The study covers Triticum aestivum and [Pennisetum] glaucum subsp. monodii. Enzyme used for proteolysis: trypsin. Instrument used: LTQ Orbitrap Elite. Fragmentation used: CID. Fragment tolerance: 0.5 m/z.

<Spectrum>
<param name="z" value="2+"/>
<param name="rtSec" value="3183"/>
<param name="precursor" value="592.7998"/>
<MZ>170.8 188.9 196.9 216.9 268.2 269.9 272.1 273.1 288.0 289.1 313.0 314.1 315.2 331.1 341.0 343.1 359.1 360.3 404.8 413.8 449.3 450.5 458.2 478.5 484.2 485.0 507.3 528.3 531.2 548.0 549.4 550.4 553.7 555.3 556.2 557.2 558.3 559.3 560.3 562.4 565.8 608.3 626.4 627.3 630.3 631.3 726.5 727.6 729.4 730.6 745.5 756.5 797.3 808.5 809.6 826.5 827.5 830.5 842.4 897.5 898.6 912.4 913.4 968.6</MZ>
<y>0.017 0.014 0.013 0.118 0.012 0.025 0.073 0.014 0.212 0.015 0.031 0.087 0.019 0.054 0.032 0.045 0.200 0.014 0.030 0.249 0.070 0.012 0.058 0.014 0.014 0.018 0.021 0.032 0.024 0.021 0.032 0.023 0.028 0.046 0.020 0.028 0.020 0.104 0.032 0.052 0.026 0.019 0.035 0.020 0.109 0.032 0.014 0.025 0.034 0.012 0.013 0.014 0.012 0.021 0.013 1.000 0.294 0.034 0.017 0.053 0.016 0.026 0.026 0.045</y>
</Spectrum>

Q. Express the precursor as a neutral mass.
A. 1183.585 Da [(m/z − 1.00728) × 2].

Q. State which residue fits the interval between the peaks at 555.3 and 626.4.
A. The gap equals 71.1 and corresponds to alanine (A), which has a residue mass of 71.0.

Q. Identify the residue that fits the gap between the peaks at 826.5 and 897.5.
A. A residue mass of 71.0, that of alanine (A), matches the observed gap of 71.0.

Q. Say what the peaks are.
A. 216.9 is b2, 272.1 is y2, 288.0 is b3, 331.1 is a4, 341.0 is b4-H2O, 343.1 is y3, 359.1 is b4, 413.8 is y8 2+, 449.3 is y9 2+, 458.2 is y4, 555.3 is b6, 556.2 is b6 M+1, 559.3 is y5, 560.3 is y5 M+1, 626.4 is b7, 630.3 is y6, 631.3 is y6 M+1, 729.4 is y7, 730.6 is y7 M+1, 808.5 is y8-H2O, 809.6 is y8-H2O M+1, 826.5 is y8, 827.5 is y8 M+1, 897.5 is y9, 898.6 is y9 M+1, 968.6 is y10

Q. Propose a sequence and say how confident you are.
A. TDAAPVATDAPR
Posterior probability: 0.99

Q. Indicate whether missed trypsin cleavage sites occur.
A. Missed sites: 0.